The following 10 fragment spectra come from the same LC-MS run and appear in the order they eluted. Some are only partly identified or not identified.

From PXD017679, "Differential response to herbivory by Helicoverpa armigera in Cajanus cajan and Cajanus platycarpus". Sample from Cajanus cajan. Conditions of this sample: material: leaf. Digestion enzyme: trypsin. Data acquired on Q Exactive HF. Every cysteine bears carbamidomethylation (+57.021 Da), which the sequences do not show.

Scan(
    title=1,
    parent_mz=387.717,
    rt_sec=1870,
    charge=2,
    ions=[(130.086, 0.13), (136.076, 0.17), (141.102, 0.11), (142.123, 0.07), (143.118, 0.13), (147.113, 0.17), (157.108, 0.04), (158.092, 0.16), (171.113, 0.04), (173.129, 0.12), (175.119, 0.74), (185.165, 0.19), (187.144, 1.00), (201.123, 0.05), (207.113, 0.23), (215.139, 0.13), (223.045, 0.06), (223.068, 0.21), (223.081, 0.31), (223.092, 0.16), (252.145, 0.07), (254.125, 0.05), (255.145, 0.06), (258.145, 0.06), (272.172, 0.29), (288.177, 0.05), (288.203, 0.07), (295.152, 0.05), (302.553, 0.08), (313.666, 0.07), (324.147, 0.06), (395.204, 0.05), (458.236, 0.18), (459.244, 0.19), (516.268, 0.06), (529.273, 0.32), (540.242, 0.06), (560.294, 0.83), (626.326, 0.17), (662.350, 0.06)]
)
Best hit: none found

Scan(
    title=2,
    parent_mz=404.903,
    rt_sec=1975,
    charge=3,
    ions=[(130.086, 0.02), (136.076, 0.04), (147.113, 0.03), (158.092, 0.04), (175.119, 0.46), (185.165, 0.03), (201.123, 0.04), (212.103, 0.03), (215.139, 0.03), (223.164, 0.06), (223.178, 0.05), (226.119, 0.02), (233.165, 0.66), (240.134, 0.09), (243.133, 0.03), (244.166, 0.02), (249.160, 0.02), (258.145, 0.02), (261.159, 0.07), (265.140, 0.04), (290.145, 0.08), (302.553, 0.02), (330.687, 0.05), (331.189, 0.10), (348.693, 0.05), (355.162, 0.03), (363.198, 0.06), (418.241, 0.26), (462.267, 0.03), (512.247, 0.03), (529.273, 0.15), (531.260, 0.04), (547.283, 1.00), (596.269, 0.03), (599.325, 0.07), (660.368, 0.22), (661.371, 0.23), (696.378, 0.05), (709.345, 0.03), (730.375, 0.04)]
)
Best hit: unknown

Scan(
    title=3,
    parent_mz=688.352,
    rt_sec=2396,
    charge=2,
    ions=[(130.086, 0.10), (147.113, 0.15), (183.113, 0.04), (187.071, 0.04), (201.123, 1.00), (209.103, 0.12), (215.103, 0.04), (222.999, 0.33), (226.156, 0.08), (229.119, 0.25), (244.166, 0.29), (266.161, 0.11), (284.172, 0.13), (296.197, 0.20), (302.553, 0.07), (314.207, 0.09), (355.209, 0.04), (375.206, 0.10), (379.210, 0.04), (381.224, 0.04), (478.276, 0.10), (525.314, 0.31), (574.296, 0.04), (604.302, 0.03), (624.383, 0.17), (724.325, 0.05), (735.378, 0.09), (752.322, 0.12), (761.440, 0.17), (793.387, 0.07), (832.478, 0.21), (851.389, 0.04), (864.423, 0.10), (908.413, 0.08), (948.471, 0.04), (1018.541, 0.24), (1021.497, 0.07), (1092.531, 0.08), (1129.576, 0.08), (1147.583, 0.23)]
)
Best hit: unknown

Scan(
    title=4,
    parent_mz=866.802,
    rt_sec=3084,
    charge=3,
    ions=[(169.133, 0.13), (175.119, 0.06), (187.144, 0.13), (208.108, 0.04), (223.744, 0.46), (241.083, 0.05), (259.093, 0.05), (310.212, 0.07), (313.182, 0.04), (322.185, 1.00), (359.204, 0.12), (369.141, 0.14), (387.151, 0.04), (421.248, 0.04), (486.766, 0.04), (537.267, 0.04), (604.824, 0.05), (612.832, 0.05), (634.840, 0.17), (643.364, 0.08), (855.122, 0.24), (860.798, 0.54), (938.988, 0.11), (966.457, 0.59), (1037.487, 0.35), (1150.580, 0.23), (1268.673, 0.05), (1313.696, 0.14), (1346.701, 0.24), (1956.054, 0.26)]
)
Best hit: QPLLNRPAGPASGAPAAGTLDQRPSR (prob. 0.60)
Labelled peaks: y1 = 175.119, b2-H2O = 208.108, y5-H2O++ = 313.182, y5++ = 322.185, y3 = 359.204, y8++ = 486.766, y12++ = 634.840, y5 = 643.364, precursor-H2O+++ = 860.798, y20++ = 938.988, y12 = 1268.673, b14-NH3 = 1313.696

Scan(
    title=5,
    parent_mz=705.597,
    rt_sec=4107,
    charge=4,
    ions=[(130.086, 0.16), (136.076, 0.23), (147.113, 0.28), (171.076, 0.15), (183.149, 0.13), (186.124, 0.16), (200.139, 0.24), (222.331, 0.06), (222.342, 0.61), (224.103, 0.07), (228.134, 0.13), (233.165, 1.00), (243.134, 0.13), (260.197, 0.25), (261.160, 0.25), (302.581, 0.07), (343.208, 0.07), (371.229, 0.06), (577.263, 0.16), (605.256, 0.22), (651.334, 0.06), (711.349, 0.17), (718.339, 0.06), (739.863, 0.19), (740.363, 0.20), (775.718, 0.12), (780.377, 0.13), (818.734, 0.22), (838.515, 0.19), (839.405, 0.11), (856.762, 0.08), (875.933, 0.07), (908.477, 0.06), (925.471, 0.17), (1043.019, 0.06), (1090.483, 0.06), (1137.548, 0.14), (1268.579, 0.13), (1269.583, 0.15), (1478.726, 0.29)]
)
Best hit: no peptide assigned

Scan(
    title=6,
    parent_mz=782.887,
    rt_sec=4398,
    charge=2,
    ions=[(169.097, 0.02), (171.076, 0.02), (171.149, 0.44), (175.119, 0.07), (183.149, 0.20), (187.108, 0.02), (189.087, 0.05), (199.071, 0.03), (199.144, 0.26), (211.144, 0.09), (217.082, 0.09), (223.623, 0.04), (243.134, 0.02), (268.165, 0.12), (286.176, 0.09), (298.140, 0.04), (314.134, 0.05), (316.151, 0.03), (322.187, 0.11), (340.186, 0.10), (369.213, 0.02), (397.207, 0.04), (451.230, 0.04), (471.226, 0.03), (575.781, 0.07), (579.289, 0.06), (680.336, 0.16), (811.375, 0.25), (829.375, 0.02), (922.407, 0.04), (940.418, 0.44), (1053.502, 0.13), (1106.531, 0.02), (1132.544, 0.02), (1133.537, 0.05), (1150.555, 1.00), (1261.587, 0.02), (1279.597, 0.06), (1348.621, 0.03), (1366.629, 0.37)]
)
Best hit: no confident match

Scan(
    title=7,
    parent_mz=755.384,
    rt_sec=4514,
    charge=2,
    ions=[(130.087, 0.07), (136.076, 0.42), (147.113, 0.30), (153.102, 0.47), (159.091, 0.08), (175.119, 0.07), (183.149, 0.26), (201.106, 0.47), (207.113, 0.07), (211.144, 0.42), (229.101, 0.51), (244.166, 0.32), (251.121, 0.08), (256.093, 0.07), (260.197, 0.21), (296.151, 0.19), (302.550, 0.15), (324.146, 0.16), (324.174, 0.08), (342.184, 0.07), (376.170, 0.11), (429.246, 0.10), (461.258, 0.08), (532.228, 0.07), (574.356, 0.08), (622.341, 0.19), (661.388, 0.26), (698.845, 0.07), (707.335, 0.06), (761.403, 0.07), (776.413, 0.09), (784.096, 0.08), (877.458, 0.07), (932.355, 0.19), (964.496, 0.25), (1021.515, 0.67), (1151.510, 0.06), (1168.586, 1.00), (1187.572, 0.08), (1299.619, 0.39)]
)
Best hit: unassigned

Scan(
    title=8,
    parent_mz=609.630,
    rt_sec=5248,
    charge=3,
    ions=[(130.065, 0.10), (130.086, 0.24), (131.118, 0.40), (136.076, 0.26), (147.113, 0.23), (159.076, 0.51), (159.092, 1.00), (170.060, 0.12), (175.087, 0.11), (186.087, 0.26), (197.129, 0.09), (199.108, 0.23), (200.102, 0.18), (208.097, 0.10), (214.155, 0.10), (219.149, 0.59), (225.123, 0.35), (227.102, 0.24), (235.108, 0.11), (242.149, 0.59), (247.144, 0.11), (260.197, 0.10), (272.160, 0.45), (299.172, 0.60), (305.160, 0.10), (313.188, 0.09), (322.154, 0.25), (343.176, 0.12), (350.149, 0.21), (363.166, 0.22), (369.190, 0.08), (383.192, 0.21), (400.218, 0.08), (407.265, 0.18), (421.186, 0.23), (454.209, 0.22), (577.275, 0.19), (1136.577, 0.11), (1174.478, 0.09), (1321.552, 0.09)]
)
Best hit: VFWEESGHDYAVFLK (prob. 0.85)
Molecular formula: C88H119N19O24; Monoisotopic mass: 1825.8675 Da; Share of listed intensity explained: 31%; Cleavages seen: 6 of 14
Labelled peaks: y1-NH3 = 130.086, imm Y = 136.076, y1 = 147.113, imm W = 159.092, a2 = 219.149, b2 = 247.144, y2 = 260.197, y3 = 407.265, y10 = 1136.577, b11 = 1321.552

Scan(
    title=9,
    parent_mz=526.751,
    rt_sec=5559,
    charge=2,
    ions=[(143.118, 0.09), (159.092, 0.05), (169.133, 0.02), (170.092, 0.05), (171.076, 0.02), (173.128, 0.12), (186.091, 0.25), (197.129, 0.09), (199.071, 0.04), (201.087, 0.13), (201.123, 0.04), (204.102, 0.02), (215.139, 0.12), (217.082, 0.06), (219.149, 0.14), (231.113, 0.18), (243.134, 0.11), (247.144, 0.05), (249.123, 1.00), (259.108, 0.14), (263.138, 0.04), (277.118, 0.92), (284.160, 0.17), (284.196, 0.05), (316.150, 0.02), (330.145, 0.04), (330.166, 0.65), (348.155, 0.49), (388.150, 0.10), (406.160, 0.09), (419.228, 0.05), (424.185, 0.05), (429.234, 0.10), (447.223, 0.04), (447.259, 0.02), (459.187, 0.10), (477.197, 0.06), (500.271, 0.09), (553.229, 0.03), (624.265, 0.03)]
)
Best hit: not identified

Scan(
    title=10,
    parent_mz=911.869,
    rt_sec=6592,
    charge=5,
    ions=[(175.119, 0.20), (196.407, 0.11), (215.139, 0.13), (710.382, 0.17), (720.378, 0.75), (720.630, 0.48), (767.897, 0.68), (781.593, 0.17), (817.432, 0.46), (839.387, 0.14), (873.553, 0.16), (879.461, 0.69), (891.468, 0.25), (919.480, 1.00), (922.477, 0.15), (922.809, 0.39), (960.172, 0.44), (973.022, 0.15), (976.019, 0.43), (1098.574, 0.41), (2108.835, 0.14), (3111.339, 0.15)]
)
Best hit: unknown